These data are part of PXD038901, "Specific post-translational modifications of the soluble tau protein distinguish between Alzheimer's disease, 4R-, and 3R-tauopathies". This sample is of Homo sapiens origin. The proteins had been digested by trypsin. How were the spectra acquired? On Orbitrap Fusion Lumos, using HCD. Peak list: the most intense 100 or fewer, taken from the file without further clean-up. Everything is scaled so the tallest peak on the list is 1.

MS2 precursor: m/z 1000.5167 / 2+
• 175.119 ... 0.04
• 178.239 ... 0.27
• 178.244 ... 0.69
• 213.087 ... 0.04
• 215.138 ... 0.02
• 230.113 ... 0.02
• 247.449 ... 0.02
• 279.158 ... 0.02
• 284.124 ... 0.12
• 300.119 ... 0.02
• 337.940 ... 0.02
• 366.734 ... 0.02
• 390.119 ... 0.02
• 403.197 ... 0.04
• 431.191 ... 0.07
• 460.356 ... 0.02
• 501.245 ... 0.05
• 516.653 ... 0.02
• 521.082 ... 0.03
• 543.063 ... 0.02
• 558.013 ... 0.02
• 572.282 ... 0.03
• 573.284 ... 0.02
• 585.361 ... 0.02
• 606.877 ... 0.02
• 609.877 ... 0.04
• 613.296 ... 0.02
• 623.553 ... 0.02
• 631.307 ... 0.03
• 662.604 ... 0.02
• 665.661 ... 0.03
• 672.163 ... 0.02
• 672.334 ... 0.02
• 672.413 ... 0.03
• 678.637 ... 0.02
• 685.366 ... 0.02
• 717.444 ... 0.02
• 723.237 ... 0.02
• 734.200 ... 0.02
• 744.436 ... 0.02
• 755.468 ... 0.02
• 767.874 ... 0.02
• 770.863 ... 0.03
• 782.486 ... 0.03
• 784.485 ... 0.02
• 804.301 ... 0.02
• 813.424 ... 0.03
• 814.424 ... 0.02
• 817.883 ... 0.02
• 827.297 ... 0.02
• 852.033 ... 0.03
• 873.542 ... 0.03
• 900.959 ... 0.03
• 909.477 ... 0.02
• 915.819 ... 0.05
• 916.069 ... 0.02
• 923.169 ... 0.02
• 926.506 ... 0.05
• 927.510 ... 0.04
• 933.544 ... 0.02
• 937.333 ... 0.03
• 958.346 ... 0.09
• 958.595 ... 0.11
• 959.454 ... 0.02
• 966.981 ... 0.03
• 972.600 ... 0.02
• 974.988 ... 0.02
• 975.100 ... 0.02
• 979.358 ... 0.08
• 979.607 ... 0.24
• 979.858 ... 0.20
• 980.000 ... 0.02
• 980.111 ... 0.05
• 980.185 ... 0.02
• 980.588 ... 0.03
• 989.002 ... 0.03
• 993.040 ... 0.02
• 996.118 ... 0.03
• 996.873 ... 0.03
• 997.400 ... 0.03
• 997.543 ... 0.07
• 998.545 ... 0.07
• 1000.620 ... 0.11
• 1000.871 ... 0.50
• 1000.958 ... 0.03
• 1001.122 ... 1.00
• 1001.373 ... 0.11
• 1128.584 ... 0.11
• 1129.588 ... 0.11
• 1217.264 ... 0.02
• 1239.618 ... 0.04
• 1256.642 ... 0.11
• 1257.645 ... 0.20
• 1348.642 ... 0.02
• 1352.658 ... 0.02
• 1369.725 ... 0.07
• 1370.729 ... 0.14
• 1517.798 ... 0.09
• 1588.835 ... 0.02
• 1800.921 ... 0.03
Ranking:
- LSPDAFIQMALQLAYYR 0.99
Modified residues: none; Molecular formula: C93H142N22O25S; Monoisotopic mass: 1999.0237 Da; Cleavages seen: 10 of 16; Organism: Homo sapiens; Neutral mass: 1999.019 Da
Explained peaks:
1128.584 → y9
1129.588 → y9 M+1
1256.642 → y10
997.543 → y8
1369.725 → y11
998.545 → y8 M+1
926.506 → y7
501.245 → y3
927.510 → y7 M+1
175.119 → y1
1239.618 → y10-NH3
813.424 → y6
572.282 → y4
631.307 → b6
685.366 → y5
909.477 → y7-NH3
613.296 → b6-H2O
814.424 → y6 M+1
573.284 → y4 M+1